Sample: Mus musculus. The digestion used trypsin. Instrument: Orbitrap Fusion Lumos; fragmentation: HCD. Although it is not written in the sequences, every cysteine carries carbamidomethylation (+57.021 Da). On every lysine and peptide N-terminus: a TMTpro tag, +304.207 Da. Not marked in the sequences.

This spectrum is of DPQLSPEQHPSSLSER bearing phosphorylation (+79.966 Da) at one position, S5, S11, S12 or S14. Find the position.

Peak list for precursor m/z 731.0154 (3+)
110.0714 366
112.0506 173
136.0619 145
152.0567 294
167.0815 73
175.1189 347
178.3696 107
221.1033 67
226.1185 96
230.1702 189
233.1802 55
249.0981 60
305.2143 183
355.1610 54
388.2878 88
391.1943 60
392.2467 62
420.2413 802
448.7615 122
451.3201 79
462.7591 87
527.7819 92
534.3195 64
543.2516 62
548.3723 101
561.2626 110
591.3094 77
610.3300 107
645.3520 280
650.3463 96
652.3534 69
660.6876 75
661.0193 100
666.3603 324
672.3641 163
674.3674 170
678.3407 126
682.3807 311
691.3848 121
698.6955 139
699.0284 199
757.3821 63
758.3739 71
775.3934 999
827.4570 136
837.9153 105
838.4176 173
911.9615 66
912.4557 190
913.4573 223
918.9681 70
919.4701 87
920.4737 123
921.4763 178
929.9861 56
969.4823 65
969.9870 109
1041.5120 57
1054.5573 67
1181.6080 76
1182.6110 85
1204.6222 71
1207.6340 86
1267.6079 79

It sits on S5: DPQLS[+79.9663]PEQHPSSLSER. Agreement with y6 at 678.3407, y7 at 775.3934 and y8 at 912.4557 is found for S5 but not for S11. Fits S5, not S12: y6 at 678.3407, y7 at 775.3934 and y8 at 912.4557. y6 at 678.3407, y7 at 775.3934 and y8 at 912.4557: consistent with S5, not with S14.

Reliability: very strong, 99%
Peak identities: imm. H = 110.0714; y1 = 175.1189; intact tag = 305.2143; internal PEQ = 355.1610; y3 = 391.1943; a1 = 392.2467; b1 = 420.2413; y5 = 591.3094; b3 = 645.3520; y6 = 678.3407; y7-H2O = 757.3821; y7-NH3 = 758.3739; y7 = 775.3934; b5-H3PO4 = 827.4570; y8 = 912.4557; b8-H3PO4 = 1181.6080; b8-H3PO4 isotope = 1182.6110